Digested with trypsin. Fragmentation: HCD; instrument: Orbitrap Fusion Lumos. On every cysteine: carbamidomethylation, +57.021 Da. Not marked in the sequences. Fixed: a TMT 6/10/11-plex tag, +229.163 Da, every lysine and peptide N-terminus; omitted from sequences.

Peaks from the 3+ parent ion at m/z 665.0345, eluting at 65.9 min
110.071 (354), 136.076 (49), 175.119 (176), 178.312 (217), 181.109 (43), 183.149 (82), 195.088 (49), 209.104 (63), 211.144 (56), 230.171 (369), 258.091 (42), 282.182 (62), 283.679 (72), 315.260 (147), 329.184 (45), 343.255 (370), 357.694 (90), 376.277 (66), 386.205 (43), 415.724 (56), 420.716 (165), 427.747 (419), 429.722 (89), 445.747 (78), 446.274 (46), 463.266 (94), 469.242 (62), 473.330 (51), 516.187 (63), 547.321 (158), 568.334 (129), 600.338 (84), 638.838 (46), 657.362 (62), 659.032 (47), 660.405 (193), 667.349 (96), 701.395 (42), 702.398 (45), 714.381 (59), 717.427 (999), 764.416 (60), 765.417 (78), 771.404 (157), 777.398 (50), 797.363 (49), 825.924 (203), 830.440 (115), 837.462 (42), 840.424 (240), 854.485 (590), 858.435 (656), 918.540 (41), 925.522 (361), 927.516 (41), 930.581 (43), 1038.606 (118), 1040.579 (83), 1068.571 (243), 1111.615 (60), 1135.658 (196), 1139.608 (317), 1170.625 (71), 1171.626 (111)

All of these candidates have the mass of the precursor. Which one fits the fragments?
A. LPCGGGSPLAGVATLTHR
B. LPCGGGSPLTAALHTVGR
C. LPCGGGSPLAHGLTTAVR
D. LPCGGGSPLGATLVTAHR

Select C (LPCGGGSPLAHGLTTAVR). The counts of b and y ions that match are 18 for A, 15 for B, 24 for C and 15 for D.

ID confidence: almost certain, 99%
Assignments: {"y1 +R": 175.119, "y4 +TAV": 446.274, "y5 +T": 547.321, "y6 +L": 660.405, "y7 +G": 717.427, "y8 +H": 854.485, "y8^2": 427.747, "y9 +A": 925.522, "y9^2": 463.266, "y10 +L": 1038.606, "y11 +P": 1135.658, "y11^2": 568.334, "y16^2": 777.398, "y17^2 +P": 825.924, "b1 +L": 343.255, "b3 +PC": 600.338, "b4 +G": 657.362, "b5 +G": 714.381, "b6 +G": 771.404, "b7 +S": 858.435, "b9 +PL": 1068.571, "b10 +A": 1139.608, "b11^2 +H": 638.838, "b12^2 +G": 667.349, "y8-17": 837.462, "b7-18": 840.424, "b14-18^2": 765.417, "a1": 315.260, "a7": 830.440, "a9": 1040.579, "a10": 1111.615, "parent-18^3": 659.032, "internal-AH-28": 181.109, "internal-PL-28": 183.149, "internal-HG": 195.088, "internal-AH": 209.104, "internal-PL": 211.144, "internal-PC": 258.091, "internal-PLA": 282.182, "internal-PCGGGS": 516.187, "imm(H)": 110.071, "whole tag": 230.171}